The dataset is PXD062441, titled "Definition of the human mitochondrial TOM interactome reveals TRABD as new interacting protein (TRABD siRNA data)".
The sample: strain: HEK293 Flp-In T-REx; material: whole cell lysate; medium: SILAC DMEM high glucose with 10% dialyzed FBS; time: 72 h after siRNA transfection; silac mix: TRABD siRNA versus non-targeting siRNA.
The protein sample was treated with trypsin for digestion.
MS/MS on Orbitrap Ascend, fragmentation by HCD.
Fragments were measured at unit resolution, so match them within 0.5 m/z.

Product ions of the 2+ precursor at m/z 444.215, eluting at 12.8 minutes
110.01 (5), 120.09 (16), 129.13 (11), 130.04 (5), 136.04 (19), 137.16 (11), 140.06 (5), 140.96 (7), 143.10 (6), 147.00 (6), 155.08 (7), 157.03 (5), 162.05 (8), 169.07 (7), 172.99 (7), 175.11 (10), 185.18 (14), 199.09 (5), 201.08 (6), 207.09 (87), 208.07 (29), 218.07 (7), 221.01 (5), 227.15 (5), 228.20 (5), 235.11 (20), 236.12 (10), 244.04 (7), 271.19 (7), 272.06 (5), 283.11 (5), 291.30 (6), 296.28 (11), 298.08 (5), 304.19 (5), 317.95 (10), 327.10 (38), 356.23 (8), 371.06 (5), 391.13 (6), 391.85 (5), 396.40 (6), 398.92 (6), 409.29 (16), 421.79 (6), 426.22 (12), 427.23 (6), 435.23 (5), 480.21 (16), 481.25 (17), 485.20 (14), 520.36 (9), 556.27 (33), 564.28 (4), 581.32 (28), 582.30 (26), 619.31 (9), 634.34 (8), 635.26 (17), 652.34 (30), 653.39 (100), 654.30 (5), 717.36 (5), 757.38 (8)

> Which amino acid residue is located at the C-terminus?
That is arginine (R).

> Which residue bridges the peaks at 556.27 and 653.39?
The gap comes to 97.12. The residue that fits is proline (P), residue mass 97.05.

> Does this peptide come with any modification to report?
Yes - a heavy SILAC label on R8.

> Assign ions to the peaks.
185.18 [y1 +R[Label:13C(6)15N(4)]], 356.23 [y3 +GN], 485.20 [y4 +E], 556.27 [y5 +A], 653.39 [y6 +P], 327.10 [y6(2+)], 235.11 [b2 +YA], 207.09 [a2], 304.19 [a3], 435.23 [precursor-H2O(2+)], 654.30 [y6+i]

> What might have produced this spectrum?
{"YAPAEGNR[Label:13C(6)15N(4)]": "99%"}

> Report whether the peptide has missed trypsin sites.
Missed sites: 0.

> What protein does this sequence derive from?
E3 ubiquitin-protein ligase UHRF1 (UHRF1, Q96T88), residues 547 to 554.

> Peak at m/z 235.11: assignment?
The signal at m/z 235.11 is annotated b2: the first 2 residues (YA), charge 1+.

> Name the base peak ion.
That peak, m/z 653.39, is y6: the last 6 residues (PAEGNR), charge 1+.